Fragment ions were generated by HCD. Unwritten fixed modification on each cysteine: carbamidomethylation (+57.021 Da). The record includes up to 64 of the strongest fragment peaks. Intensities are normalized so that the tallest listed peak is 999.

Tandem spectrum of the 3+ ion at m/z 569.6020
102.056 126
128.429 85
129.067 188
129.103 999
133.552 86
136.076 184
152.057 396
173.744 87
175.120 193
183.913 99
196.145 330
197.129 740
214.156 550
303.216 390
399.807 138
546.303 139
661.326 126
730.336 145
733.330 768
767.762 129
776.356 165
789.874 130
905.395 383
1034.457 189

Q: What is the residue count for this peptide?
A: Number of residues: 14.

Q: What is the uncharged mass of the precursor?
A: 1705.784 Da, where the mass equals 3 times (m/z − 1.00728).

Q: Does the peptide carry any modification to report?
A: No, none.

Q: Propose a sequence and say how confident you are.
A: QISSEKEEDDNEKR - near certain

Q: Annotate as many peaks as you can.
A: 175.12 is y1, 303.22 is y2, 546.30 is y4, 661.33 is y5, 776.36 is y6, 905.40 is y7, 1034.46 is y8, 733.33 is y12^2+, 789.87 is y13^2+, 214.16 is a2, 102.06 is imm. E